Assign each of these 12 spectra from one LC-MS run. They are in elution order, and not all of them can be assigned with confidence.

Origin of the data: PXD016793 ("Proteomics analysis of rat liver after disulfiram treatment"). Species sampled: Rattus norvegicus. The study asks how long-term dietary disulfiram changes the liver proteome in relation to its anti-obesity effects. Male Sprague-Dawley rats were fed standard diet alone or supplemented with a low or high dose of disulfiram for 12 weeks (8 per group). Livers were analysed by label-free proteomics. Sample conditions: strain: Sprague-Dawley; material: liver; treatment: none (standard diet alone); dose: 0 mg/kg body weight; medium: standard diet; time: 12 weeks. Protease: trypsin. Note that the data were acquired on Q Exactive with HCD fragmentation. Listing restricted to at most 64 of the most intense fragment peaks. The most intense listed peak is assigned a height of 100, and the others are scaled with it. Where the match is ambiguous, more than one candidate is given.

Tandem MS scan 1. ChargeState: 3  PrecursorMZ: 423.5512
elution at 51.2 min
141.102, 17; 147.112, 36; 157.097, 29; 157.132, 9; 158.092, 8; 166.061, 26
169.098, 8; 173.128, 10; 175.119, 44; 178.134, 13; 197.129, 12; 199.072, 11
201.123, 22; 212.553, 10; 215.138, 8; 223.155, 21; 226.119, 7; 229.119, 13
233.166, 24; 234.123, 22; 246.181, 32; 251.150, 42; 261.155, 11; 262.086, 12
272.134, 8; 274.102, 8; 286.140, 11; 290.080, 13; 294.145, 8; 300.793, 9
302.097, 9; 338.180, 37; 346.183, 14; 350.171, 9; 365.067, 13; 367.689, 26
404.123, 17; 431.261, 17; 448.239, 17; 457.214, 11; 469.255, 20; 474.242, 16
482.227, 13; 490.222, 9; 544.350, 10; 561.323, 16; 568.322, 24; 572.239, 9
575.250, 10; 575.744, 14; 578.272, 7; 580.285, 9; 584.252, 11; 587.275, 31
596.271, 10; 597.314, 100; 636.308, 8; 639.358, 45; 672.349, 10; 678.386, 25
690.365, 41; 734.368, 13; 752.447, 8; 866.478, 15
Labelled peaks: 147.112 y1 +K, 568.322 y4 +NH[+57.0215]L, 639.358 y5 +A, 752.447 y6 +I, 866.478 y7 +N, 578.272 y9++ +C[+57.0215]E
Best hit: LC[+57.0215]ENIANH[+57.0215]LK, probability 0.35

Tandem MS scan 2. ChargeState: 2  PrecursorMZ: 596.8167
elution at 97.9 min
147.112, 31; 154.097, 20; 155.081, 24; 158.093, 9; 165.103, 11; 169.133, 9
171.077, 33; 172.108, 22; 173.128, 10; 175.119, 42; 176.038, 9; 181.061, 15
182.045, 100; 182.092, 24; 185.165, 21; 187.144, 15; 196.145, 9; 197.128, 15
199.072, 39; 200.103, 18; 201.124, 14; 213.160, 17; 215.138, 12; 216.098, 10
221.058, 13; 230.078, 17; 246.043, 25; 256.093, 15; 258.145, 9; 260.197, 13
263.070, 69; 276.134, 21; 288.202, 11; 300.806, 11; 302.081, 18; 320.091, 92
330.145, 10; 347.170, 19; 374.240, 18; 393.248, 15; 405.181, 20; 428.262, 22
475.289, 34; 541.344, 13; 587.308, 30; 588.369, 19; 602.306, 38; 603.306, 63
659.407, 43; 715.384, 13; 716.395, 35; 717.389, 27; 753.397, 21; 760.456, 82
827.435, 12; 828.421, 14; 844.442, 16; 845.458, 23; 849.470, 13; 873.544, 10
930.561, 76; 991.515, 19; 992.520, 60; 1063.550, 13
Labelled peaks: 147.112 y1 +K, 260.197 y2 +L, 374.240 y3 +N, 475.289 y4 +T, 588.369 y5 +L, 659.407 y6 +A, 760.456 y7 +T, 873.544 y8 +L, 930.561 y9 +G, 263.070 b2 +DM[+15.9949], 320.091 b3 +G, 199.072 b2-CH4SO, 256.093 b3-CH4SO, 302.081 b3-H2O
Best hit: DM[+15.9949]GLTALTNLK, probability 0.75

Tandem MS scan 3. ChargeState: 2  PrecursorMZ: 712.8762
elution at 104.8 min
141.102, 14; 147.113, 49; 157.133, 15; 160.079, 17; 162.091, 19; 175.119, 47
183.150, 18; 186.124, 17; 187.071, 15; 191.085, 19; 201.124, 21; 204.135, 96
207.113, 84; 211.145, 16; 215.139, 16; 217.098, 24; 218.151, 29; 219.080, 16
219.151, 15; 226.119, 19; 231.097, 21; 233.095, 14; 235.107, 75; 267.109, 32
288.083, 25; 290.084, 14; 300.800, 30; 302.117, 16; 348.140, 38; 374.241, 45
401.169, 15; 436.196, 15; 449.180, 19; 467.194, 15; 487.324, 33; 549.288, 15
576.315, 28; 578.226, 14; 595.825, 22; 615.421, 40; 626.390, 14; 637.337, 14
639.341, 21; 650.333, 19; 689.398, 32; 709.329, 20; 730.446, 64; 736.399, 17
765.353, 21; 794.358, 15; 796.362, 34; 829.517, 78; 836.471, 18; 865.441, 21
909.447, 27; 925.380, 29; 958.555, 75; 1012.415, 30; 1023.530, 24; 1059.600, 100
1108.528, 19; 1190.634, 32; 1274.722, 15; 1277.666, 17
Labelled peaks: 147.113 y1 +K, 204.135 y2 +G, 374.241 y4 +GI, 487.324 y5 +L, 615.421 y6 +K, 730.446 y7 +D, 829.517 y8 +V, 958.555 y9 +E, 1059.600 y10 +T, 1190.634 y11 +M, 595.825 y11++, 1277.666 y12 +S, 639.341 y12++, 235.107 b2 +FS, 467.194 b4 +MT, 1108.528 b10, 186.124 y2-H2O, 217.098 b2-H2O, 348.140 b3-H2O, 449.180 b4-H2O, 578.226 b5-H2O, 207.113 a2, 191.085 int. SM-CO, 219.080 int. SM, 231.097 int. TE, 233.095 int. MT
Best hit: FSMTEVDKLGIGK, probability 0.99
Precursor mass error: -0.2 ppm
Matched intensity: 57%
Cleavages seen: 12 of 12
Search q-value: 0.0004
Protein: Arginase-1 (Arg1, P07824)
Order taken from the database: none

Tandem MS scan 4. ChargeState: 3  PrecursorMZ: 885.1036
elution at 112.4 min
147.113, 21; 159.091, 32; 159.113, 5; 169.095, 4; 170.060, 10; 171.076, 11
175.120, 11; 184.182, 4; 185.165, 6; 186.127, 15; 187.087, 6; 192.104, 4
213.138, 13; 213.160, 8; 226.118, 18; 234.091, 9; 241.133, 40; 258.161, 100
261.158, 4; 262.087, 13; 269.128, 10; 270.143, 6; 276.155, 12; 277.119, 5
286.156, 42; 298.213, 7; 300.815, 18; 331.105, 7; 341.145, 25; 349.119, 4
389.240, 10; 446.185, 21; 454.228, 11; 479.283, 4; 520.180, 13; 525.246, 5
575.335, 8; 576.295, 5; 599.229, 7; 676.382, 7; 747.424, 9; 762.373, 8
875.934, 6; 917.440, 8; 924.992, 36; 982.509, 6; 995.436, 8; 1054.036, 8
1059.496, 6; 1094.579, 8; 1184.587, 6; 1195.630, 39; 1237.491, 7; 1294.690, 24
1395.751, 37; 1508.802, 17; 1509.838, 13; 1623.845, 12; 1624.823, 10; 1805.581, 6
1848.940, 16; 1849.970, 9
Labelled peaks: 147.113 y1 +K, 276.155 y2 +E, 389.240 y3 +L, 575.335 y5 +SV, 676.382 y6 +T, 747.424 y7 +A, 1094.579 y10 +D[-18.0106]HL, 1195.630 y11 +T, 1294.690 y12 +V, 1395.751 y13 +T, 1508.802 y14 +L, 1623.845 y15 +D, 1848.940 y17 +PQ, 924.992 y17++, 1054.036 y20++ +SGN, 1184.587 y22++ +C[+57.0215]T, 286.156 b2 +WV, 446.185 b3 +C[+57.0215], 258.161 a2, 185.165 int. VL-CO, 213.160 int. VL, 226.118 int. PQ, 234.091 int. C[+57.0215]T-CO, 262.087 int. C[+57.0215]T, 331.105 int. C[+57.0215]TS-H2O, 341.145 int. PQD, 349.119 int. C[+57.0215]TS, 454.228 int. PQDL, 159.091 immonium W
Best hit: WVC[+57.0215]TSGNPQDLTVTD[-18.0106]HLATSVLEK, probability 0.80 / WVC[+57.0215]TSGNPQDLTVT[-18.0106]DHLATSVLEK, probability 0.05
Positional isomers that this scan does not fully resolve.
Protein: Urocanate hydratase (Uroc1, D3ZIC2)

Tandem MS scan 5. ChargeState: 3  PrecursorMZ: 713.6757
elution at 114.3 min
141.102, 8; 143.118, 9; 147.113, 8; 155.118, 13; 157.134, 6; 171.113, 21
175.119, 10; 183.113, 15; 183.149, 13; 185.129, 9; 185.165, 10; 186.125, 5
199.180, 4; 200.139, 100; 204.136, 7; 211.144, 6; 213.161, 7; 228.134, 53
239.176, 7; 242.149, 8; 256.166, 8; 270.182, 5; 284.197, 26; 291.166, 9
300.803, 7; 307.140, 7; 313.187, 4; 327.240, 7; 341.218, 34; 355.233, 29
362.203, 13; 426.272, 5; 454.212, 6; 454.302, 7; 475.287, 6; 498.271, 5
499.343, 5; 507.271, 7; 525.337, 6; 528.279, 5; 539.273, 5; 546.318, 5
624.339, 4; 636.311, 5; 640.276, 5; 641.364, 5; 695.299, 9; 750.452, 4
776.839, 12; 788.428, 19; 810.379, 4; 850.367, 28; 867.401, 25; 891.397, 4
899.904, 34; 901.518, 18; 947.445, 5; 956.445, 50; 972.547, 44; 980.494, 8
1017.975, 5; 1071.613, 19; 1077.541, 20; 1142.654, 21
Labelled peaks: 175.119 y1 +R, 507.271 y4 +FAN, 636.311 y5 +E, 695.299 y13++, 776.839 y14++ +Y, 850.367 y15++ +F, 899.904 y16++ +V, 956.445 y17++ +I, 228.134 b2 +NI, 341.218 b3 +I, 891.397 y16-NH3++, 947.445 y17-H2O++, 200.139 a2, 185.165 int. IV-CO, 213.161 int. IV
Best hit: NIIVFYGSQTGTAEEFANR + a sodium ion in place of a proton (+21.982 Da) (site open), probability 0.40

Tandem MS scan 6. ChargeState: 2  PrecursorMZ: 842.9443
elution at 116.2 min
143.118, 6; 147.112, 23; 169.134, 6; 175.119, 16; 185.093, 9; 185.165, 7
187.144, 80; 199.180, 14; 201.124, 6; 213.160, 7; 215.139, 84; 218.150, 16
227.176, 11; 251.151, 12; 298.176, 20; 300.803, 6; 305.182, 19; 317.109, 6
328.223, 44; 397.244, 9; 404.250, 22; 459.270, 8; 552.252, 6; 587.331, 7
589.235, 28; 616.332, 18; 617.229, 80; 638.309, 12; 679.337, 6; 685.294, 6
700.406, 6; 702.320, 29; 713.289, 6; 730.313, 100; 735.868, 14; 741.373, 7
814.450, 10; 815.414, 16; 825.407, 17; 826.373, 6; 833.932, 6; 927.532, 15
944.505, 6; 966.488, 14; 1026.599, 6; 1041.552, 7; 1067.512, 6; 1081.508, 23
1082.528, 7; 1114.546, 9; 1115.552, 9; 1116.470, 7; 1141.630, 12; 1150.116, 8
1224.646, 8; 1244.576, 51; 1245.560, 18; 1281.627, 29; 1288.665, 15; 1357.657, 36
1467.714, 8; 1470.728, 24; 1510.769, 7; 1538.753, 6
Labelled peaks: 147.112 y1 +K, 218.150 y2 +A, 305.182 y3 +S, 404.250 y4 +V, 616.332 y6 +PD, 944.505 y9 +TNL, 1081.508 y10 +D[+21.9819], 1244.576 y11 +Y, 1357.657 y12 +L, 679.337 y12++, 1470.728 y13 +I, 735.868 y13++, 215.139 b2 +TI, 328.223 b3 +I, 741.373 b6 +LYD[+21.9819], 1281.627 b11, 1467.714 b13 +VS, 1538.753 b14 +A, 201.124 y2-NH3, 187.144 a2, 1510.769 a14, 833.932 p-H2O++, 199.180 int. II-CO, 227.176 int. II
Best hit: TIILYDTNLPDVSAK + a sodium ion in place of a proton (+21.982 Da) (site open), probability 0.90
Protein: Ketohexokinase (Khk, Q02974)

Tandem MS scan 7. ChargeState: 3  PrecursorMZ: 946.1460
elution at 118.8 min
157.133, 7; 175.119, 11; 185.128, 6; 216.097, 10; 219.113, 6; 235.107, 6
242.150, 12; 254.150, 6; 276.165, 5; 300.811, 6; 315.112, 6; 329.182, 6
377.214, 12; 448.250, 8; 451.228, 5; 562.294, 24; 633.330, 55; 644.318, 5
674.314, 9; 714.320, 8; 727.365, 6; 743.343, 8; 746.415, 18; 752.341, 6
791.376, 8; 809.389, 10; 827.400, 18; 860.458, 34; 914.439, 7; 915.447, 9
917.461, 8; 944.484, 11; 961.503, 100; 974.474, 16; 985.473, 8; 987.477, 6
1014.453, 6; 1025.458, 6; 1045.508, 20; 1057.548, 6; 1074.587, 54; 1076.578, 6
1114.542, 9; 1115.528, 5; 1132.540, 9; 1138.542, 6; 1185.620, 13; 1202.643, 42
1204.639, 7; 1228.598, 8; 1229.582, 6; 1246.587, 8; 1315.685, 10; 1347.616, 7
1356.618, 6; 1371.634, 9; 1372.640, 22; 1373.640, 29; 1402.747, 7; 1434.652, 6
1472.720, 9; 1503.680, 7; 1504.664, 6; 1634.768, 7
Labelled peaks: 175.119 y1 +R, 276.165 y2 +T, 377.214 y3 +T, 448.250 y4 +A, 562.294 y5 +N, 633.330 y6 +A, 746.415 y7 +I, 860.458 y8 +N, 961.503 y9 +T, 1074.587 y10 +I, 1202.643 y11 +Q, 1402.747 y13 +SL, 219.113 b2 +FA, 714.320 b6, 827.400 b7 +I, 974.474 b8 +F, 1045.508 b9 +A, 1132.540 b10 +S, 1246.587 b11 +N, 1347.616 b12 +T, 674.314 b12++, 1434.652 b13 +S, 1634.768 b15 +SL, 944.484 y9-NH3, 1057.548 y10-NH3, 1185.620 y11-NH3, 809.389 b7-H2O, 1114.542 b10-H2O, 1503.680 b14-H2O, 1504.664 b14-NH3, 752.341 b14-H2O++, 157.133 int. IA-CO, 185.128 int. IA, 216.097 int. NT, 242.150 int. LQ, 329.182 int. SLQ
Best hit: FAAEH[+57.0215]TIFASNTSSLQITNIANATTR, probability 0.65 / FAAE[+57.0215]HTIFASNTSSLQITNIANATTR, probability 0.05
Positional isomers that this scan does not fully resolve.

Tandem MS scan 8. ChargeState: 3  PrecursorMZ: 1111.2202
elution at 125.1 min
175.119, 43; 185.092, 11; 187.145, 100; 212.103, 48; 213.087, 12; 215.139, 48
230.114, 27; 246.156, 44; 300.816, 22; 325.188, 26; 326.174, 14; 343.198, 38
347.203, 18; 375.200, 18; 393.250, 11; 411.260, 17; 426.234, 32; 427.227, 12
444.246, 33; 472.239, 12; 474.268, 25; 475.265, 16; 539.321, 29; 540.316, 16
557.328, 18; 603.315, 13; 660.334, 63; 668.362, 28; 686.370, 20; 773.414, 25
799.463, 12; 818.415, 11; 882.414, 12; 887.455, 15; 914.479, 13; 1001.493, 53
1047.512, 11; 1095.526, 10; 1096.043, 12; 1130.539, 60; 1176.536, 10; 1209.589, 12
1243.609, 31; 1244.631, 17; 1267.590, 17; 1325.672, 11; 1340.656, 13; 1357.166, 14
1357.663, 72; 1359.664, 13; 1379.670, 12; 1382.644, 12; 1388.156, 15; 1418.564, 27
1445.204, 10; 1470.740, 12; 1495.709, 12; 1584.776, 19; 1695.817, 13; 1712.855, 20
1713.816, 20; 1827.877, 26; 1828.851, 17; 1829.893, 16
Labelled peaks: 175.119 y1 +R, 246.156 y2 +A, 375.200 y3 +E, 474.268 y4 +V, 603.315 y5 +E, 660.334 y6 +G, 773.414 y7 +L, 887.455 y8 +N, 1001.493 y9 +N, 1130.539 y10 +E, 1243.609 y11 +L, 1357.663 y12 +N, 1470.740 y13 +I, 1584.776 y14 +N, 1712.855 y15 +Q, 1827.877 y16 +N[+0.9840], 1095.526 y19++ +SM[+15.9949]K, 1209.589 y21++ +LD, 1388.156 y24++ +EID, 215.139 b2 +TL, 343.198 b3 +Q, 444.246 b4 +T, 557.328 b5 +L, 686.370 b6 +E, 799.463 b7 +I, 914.479 b8 +D, 1340.656 y12-NH3, 1695.817 y15-NH3, 325.188 b3-H2O, 326.174 b3-NH3, 426.234 b4-H2O, 539.321 b5-H2O, 668.362 b6-H2O, 187.145 a2, 212.103 int. QT-H2O, 230.114 int. QT, 472.239 int. QTLE
Best hit: TLQTLEIDLDSM[+15.9949]KN[+0.9840]QNINLENNLGEVEAR, probability 0.75 / TLQTLEIDLDSM[+15.9949]KNQ[+0.9840]NINLENNLGEVEAR, probability 0.10 / TLQTLEIDLDSM[+15.9949]KNQN[+0.9840]INLENNLGEVEAR, probability 0.10
Positional isomers that this scan does not fully resolve.
Protein: Keratin, type I cytoskeletal 18 (Krt18, Q5BJY9)

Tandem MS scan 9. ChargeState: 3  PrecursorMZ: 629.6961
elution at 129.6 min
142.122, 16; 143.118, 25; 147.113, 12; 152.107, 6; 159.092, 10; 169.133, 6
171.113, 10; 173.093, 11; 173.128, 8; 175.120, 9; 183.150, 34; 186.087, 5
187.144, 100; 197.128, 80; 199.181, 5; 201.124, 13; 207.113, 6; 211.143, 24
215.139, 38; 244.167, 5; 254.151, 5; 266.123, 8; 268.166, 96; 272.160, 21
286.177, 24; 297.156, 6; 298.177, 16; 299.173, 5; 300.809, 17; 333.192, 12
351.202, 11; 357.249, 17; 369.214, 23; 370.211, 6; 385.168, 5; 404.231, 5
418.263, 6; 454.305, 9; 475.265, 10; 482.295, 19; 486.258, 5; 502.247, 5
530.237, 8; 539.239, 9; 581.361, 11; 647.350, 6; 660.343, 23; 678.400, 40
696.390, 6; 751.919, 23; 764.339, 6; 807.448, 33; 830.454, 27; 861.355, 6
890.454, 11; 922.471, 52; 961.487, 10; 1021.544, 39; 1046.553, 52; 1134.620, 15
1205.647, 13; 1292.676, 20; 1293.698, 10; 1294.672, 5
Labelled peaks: 175.120 y1 +R, 581.361 y4 +VH[+57.0215]I, 678.400 y5 +P, 807.448 y6 +E, 404.231 y6++, 922.471 y7 +D, 1021.544 y8 +V, 1134.620 y9 +L, 1205.647 y10 +A, 1292.676 y11 +S, 751.919 y13++ +PL, 215.139 b2 +LT, 286.177 b3 +A, 482.295 b5 +VP, 197.128 b2-H2O, 268.166 b3-H2O, 187.144 a2, 454.305 a5, 143.118 int. AV-CO, 171.113 int. AV, 173.093 int. TA, 173.128 int. LS-CO, 183.150 int. PL-CO, 201.124 int. LS, 211.143 int. PL, 254.151 int. TAV-H2O, 272.160 int. TAV, 298.177 int. PLS, 369.214 int. TAVP
Best hit: LTAVPLSALVDEPVH[+57.0215]IR, probability 0.70

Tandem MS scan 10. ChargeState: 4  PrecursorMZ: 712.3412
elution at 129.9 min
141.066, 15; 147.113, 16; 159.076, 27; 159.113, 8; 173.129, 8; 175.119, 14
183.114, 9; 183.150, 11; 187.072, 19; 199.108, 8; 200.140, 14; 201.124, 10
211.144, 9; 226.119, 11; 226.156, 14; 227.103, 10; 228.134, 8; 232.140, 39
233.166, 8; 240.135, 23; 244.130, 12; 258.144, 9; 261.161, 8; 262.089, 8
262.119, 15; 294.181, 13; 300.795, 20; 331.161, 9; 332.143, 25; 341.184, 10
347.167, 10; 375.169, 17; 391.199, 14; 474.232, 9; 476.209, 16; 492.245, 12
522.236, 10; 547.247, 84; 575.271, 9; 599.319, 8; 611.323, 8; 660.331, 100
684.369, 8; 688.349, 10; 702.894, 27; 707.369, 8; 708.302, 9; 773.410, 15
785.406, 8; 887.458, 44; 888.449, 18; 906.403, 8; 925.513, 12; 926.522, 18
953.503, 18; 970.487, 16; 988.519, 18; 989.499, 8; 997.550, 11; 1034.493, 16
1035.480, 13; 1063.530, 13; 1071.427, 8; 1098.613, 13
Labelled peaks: 332.143 y3 +PQ[+0.9840]S, 575.271 y5 +DK, 688.349 y6 +L, 1063.530 y9 +FEV, 187.072 b2 +GE, 708.302 b6, 906.403 b8 +PT, 159.076 a2
Best hit: GEMDKFPTFNFEDPKFEVLDKPQ[+0.9840]S, probability 0.75 / GEMDKFPTFNFEDPKFEVLDKPQS via the M+1 peak, probability 0.05
Either deamidation, or the instrument picked a heavier isotope.
Protein: ATP synthase peripheral stalk subunit F6, mitochondrial (Atp5pf, P21571)

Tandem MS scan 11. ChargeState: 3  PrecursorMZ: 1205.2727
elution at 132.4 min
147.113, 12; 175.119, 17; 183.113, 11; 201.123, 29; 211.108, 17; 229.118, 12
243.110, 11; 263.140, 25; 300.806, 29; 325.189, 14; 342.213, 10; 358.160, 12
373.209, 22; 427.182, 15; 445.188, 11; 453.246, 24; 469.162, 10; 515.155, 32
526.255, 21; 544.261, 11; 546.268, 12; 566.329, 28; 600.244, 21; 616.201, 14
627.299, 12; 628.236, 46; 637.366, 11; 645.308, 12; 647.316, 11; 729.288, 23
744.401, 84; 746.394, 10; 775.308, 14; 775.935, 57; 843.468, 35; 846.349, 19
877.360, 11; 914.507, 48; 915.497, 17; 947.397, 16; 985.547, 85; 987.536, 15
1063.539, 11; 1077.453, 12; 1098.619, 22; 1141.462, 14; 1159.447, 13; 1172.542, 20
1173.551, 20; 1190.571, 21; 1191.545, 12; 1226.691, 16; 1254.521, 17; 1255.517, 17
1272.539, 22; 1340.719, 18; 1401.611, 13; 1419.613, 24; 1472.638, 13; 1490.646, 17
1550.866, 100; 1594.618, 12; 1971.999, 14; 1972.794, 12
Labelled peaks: 147.113 y1 +K, 373.209 y3 +PE, 744.401 y6 +SQR, 843.468 y7 +V, 914.507 y8 +A, 985.547 y9 +A, 1098.619 y10 +I, 1226.691 y11 +Q, 1340.719 y12 +N, 1550.866 y14 +PI, 775.935 y14++, 229.118 b2 +EV, 358.160 b3 +E, 445.188 b4 +S, 544.261 b5 +V, 645.308 b6 +T, 1159.447 b10, 1272.539 b11 +I, 1419.613 b12 +F, 1490.646 b13 +A, 211.108 b2-H2O, 427.182 b4-H2O, 526.255 b5-H2O, 627.299 b6-H2O, 1141.462 b10-H2O, 1254.521 b11-H2O, 1401.611 b12-H2O, 1472.638 b13-H2O, 201.123 a2, 243.110 int. NQ, 325.189 int. PIN, 453.246 int. PINQ, 515.155 int. PEHC[+47.9847], 566.329 int. PINQI, 628.236 int. PEHC[+47.9847]I, 637.366 int. PINQIA, 775.308 int. PEHC[+47.9847]IF, 1255.517 b11-H2O 13C
Best hit: EVESVTPEHC[+47.9847]IFASNTSALPINQIAAVSQRPEK, probability 0.85
Precursor mass error: +6.4 ppm
Matched intensity: 71%
Cleavages seen: 19 of 32
Protein: Trifunctional enzyme subunit alpha, mitochondrial (Hadha, Q64428)
Order taken from the database: E1-V2, P7-C10, S14-L19, P20-I21, S28-R30, P31-E32

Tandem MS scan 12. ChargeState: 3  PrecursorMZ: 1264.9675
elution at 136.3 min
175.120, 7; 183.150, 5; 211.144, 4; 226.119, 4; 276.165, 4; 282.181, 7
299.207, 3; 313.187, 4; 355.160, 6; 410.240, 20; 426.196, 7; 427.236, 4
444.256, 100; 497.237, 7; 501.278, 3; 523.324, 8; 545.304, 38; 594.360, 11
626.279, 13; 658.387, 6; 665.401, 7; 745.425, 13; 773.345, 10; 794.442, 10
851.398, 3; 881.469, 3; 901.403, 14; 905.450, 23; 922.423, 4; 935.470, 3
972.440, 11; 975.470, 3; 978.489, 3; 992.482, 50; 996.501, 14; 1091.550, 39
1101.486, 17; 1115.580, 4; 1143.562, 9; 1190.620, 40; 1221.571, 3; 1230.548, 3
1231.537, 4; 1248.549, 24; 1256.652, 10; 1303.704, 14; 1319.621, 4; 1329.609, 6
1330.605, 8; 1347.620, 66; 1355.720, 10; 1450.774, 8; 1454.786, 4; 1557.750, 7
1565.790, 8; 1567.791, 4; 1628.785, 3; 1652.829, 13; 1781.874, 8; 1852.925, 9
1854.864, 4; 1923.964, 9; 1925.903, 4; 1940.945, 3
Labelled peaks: 175.120 y1 +R, 276.165 y2 +T, 444.256 y4 +PA, 545.304 y5 +T, 658.387 y6 +L, 745.425 y7 +S, 905.450 y8 +C[+57.0215], 992.482 y9 +S, 1091.550 y10 +V, 1190.620 y11 +V, 1303.704 y12 +I, 1450.774 y13 +F, 1565.790 y14 +D, 1652.829 y15 +S, 1781.874 y16 +E, 1852.925 y17 +A, 1923.964 y18 +A, 226.119 b2 +PQ, 355.160 b3 +E, 426.196 b4 +A, 497.237 b5 +A, 626.279 b6 +E, 773.345 b7 +F, 901.403 b8 +Q, 972.440 b9 +A, 1101.486 b10 +E, 1248.549 b11 +F, 1347.620 b12 +V, 1557.750 b14 +PI, 1628.785 b15 +A, 1230.548 b11-H2O, 1231.537 b11-NH3, 1329.609 b12-H2O, 1330.605 b12-NH3, 1319.621 a12, 183.150 int. PI-CO, 211.144 int. PI, 282.181 int. PIA, 313.187 int. IAQ, 410.240 int. PIAQ, 523.324 int. PIAQL, 594.360 int. PIAQLA
Best hit: PQEAAEFQAEFVPIAQLAAESDFIVVSC[+57.0215]SLTPATR, probability 0.99
Precursor mass error: +2.4 ppm
Matched intensity: 85%
Cleavages seen: 30 of 34
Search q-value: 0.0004
Protein: Glyoxylate reductase/hydroxypyruvate reductase (Grhpr, A0A8J8XIM5)
Order taken from the database: P1-Q2, P13-I14, Q16-L17, P32-A33